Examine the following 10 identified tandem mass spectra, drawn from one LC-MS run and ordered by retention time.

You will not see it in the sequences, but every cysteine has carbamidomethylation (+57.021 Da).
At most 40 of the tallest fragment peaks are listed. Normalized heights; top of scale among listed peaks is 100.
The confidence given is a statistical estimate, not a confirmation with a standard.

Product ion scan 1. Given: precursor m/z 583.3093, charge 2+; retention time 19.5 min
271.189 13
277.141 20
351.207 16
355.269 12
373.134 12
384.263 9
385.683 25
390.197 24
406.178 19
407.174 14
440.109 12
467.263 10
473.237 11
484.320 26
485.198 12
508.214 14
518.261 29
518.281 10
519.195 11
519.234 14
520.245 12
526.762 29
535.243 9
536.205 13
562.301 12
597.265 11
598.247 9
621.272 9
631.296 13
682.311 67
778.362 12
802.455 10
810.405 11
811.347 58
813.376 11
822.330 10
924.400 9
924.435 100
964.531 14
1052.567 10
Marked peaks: 355.269 is b3, 373.134 is int(ENE), 390.197 is y3, 406.178 is y6++, 484.320 is b4, 518.261 is y8-NH3++, 519.234 is y4, 526.762 is y8++, 535.243 is int(LEYE), 682.311 is y5, 811.347 is y6, 924.435 is y7
Possible sequences:
#1 LKLEYENEK 0.95
Mods: none

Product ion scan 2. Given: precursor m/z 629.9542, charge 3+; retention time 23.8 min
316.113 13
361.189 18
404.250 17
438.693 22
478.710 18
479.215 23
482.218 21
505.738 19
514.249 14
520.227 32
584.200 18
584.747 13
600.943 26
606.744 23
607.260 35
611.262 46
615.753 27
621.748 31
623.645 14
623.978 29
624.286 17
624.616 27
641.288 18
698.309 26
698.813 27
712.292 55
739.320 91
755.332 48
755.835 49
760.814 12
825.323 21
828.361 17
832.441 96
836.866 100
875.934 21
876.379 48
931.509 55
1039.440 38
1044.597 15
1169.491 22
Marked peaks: 361.189 is b3-H2O, 438.693 is y6++, 482.218 is y3, 520.227 is y7++, 584.747 is y8++, 600.943 is y13+++, 611.262 is y4, 641.288 is y9++, 698.309 is y10++, 698.813 is y10++ iso1, 739.320 is y5, 755.332 is y11++, 755.835 is y11++ iso1, 836.866 is y12++, 876.379 is y6, 1039.440 is y7
Possible sequences:
#1 SKYNNLEYHQECFR 0.99
Mods: only the fixed ones

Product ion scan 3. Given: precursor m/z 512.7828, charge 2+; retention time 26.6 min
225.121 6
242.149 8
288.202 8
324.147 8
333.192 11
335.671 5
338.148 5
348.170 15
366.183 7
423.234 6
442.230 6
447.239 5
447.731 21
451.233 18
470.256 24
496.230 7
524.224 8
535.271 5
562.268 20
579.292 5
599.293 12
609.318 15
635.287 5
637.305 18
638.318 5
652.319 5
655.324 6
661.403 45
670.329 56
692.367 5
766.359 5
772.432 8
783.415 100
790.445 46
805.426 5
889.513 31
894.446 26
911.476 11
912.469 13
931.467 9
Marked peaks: 225.121 is b2-NH3, 242.149 is b2, 324.147 is int(HW), 333.192 is y2, 335.671 is y5++, 338.148 is int(AEH), 442.230 is int(QIAE), 447.239 is y7-H2O++, 447.731 is y7-NH3++, 451.233 is int(IAEH), 470.256 is y3, 524.224 is int(AEHW), 599.293 is y4, 652.319 is y5-H2O, 670.329 is y5, 692.367 is b6, 783.415 is y6, 894.446 is y7-NH3, 911.476 is y7
Possible sequences:
#1 LQIAEHWK 0.99
Mods: none

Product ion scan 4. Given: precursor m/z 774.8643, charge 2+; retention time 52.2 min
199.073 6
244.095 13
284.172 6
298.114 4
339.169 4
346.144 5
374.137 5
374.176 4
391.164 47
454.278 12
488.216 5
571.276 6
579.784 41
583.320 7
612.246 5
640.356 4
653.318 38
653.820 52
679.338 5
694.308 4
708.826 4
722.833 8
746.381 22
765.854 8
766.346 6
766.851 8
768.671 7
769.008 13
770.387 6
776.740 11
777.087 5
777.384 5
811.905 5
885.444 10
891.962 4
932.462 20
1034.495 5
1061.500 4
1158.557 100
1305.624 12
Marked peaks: 244.095 is b2, 284.172 is y2, 374.137 is b3-NH3, 391.164 is b3, 454.278 is y4, 488.216 is b4, 571.276 is y9-NH3++, 579.784 is y9++, 583.320 is y5, 653.318 is y10++, 653.820 is y10++ iso1, 708.826 is y11-H2O++, 746.381 is y6, 765.854 is parent-H2O++, 766.346 is parent-NH3++, 766.851 is parent-NH3++ iso1, 932.462 is y7, 1061.500 is y8, 1158.557 is y9, 1305.624 is y10
Possible sequences:
#1 NEFPEWYEGLHK 0.99
Mods: none

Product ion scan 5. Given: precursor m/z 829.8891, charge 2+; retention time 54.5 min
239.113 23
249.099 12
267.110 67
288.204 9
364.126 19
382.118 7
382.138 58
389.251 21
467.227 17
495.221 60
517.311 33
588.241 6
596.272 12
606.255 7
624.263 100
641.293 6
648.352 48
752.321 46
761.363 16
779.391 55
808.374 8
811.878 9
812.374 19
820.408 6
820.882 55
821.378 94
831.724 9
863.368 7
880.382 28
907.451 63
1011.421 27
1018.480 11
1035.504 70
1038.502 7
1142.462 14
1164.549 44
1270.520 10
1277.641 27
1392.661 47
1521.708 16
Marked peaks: 239.113 is a2, 249.099 is b2-H2O, 267.110 is b2, 288.204 is y2, 364.126 is b3-H2O, 382.138 is b3, 389.251 is y3, 467.227 is a4, 495.221 is b4, 517.311 is y4, 596.272 is a5, 606.255 is b5-H2O, 624.263 is b5, 648.352 is y5, 752.321 is b6, 761.363 is y12++, 779.391 is y6, 820.882 is parent-H2O++, 821.378 is parent-NH3++, 880.382 is b7, 907.451 is y7, 1011.421 is b8, 1018.480 is y8-NH3, 1035.504 is y8, 1142.462 is b9, 1164.549 is y9, 1270.520 is b10, 1277.641 is y10, 1392.661 is y11, 1521.708 is y12
Possible sequences:
#1 HEDLEQQMMQTLR 0.99
Mods: none

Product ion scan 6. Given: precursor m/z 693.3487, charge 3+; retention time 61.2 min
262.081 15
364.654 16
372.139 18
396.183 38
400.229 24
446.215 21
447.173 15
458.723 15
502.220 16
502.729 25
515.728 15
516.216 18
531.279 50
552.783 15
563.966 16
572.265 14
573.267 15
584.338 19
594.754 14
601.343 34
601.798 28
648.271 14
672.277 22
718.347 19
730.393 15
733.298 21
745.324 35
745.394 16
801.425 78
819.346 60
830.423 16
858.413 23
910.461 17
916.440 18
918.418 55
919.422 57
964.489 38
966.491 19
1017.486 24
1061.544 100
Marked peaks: 531.279 is y9++, 601.343 is y5, 672.277 is b6, 730.393 is y6, 801.425 is y7, 819.346 is b7, 918.418 is b8, 919.422 is b8 iso1, 964.489 is y8, 1017.486 is b9, 1061.544 is y9
Possible sequences:
#1 GKDPNCFVVPYAEFHIGK 0.90
Mods: only the fixed ones

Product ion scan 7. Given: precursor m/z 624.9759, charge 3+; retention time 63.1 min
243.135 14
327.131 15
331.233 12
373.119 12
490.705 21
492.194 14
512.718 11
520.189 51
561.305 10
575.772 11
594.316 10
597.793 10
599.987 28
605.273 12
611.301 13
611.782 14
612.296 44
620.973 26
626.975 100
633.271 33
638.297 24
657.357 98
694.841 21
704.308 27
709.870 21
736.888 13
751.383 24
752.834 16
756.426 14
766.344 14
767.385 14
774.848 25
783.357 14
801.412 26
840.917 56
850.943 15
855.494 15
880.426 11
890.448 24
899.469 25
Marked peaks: 243.135 is b2, 638.297 is y10++, 694.841 is y11++, 751.383 is y12++, 880.426 is y14++
Possible sequences:
#1 LEELISQAWHTNEFR 0.85
Mods: none

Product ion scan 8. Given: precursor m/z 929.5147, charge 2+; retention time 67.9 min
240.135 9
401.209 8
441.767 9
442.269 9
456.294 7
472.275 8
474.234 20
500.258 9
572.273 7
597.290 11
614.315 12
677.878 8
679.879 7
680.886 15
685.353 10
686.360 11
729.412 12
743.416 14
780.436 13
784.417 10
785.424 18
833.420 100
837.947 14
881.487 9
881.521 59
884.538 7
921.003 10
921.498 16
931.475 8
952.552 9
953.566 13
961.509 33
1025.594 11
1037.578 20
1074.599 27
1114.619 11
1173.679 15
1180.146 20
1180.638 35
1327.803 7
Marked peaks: 401.209 is b4, 572.273 is int(PMETL), 597.290 is b6-NH3, 614.315 is b6, 679.879 is y12++, 685.353 is b7, 729.412 is y13++, 784.417 is b8, 833.420 is y7, 921.003 is parent-NH3++, 921.498 is parent-NH3++ iso1, 961.509 is y8, 1025.594 is b10, 1074.599 is y9, 1173.679 is y10
Possible sequences:
#1 LADTVNAVLKPMETLSR 0.90
Mods: none

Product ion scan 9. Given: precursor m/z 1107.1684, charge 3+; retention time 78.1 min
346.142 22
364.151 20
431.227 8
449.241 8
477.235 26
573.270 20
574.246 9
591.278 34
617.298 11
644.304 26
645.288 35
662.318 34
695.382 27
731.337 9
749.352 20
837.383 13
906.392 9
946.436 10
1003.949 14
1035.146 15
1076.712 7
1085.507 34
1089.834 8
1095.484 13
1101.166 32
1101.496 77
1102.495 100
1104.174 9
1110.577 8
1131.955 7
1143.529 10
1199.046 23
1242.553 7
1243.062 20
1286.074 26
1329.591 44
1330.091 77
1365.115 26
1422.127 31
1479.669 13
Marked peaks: 346.142 is b3-H2O, 364.151 is b3, 449.241 is a4, 477.235 is b4, 573.270 is b5-H2O, 574.246 is b5-NH3, 591.278 is b5, 644.304 is b6-H2O, 645.288 is b6-NH3, 662.318 is b6, 695.382 is y6, 731.337 is b7-H2O, 749.352 is b7, 906.392 is b9-NH3, 946.436 is y15++, 1003.949 is y16++, 1035.146 is y26+++, 1101.166 is parent-H2O+++, 1101.496 is parent-NH3+++, 1199.046 is y19++, 1242.553 is y20++, 1243.062 is y20++ iso1, 1286.074 is y21++, 1329.591 is y22++, 1330.091 is y22++ iso1, 1365.115 is y23++, 1422.127 is y24++
Possible sequences:
#1 ESFLNASSSNYIDEMYEQWSKDPQSVHK 0.90
Mods: none

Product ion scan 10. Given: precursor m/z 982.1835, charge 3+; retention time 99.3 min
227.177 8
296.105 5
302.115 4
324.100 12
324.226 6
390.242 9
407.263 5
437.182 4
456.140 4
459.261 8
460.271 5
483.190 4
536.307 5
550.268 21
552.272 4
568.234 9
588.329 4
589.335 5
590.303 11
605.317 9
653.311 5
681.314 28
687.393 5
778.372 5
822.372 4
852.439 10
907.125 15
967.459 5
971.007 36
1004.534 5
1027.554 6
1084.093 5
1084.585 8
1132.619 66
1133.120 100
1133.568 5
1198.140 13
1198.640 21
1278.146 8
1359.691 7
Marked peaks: 227.177 is b2, 296.105 is int(YC-CO), 324.100 is int(YC), 390.242 is b3, 536.307 is int(PLIPD), 550.268 is b4, 588.329 is y4, 681.314 is b5, 687.393 is y5, 778.372 is b6, 852.439 is y21+++, 971.007 is y16++, 1004.534 is b8, 1027.554 is y17++, 1084.093 is y18++, 1132.619 is y19++, 1133.120 is y19++ iso1, 1198.140 is y20++, 1198.640 is y20++ iso1, 1278.146 is y21++, 1359.691 is y22++
Possible sequences:
#1 LIYCMPLIPDILETLENTQVHYIR 0.90
Mods: only the fixed ones

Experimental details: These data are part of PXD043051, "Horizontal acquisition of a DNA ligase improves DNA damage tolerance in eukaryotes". Origin (species): Adineta vaga. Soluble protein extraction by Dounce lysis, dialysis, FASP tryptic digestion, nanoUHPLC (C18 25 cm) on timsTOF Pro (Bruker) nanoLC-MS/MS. Digestion enzyme: trypsin. MS/MS acquired on timsTOF Pro.